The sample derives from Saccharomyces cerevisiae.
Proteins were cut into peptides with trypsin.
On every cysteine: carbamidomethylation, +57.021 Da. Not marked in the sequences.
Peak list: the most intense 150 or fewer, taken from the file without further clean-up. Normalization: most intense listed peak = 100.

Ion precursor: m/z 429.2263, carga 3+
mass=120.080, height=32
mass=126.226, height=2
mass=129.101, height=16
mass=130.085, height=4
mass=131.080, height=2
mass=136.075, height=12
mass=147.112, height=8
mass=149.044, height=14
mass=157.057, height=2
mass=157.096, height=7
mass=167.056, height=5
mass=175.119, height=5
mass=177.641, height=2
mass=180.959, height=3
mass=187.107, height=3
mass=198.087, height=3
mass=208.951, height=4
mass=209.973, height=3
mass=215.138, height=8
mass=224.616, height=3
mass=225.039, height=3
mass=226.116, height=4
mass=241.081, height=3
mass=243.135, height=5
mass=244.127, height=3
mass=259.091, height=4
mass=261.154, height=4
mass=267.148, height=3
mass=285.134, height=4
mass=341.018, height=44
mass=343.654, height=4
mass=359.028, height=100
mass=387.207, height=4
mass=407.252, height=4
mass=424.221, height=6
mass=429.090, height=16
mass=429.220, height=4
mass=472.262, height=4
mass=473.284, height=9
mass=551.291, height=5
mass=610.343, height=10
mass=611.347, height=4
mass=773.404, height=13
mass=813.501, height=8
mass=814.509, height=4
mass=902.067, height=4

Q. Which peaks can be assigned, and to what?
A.
- y1+ +R, 175.12
- y4+ +NLA, 473.28
- y5+ +H, 610.34
- y6+ +Y, 773.40
- y6++, 387.21
- y8++ +GL, 472.26
- y10++ +GT, 551.29
- a2+, 157.10
- imm(Y), 136.08
- y5+ iso1, 611.35

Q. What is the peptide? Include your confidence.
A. SPGTGLYHNLAR
Match confidence: very high, 99%

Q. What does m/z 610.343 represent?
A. Ion: y5+. m/z: 610.343. Corresponds to the last 5 residues (HNLAR), charge 1+.

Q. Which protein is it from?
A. NAD-dependent protein deacetylase HST2 (HST2, P53686), residues 46 to 57.

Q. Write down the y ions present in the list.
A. y1, y4, y5, y6, y8 and y10.

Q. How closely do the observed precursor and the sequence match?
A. Error -0.3 ppm vs. calculated m/z 429.2264.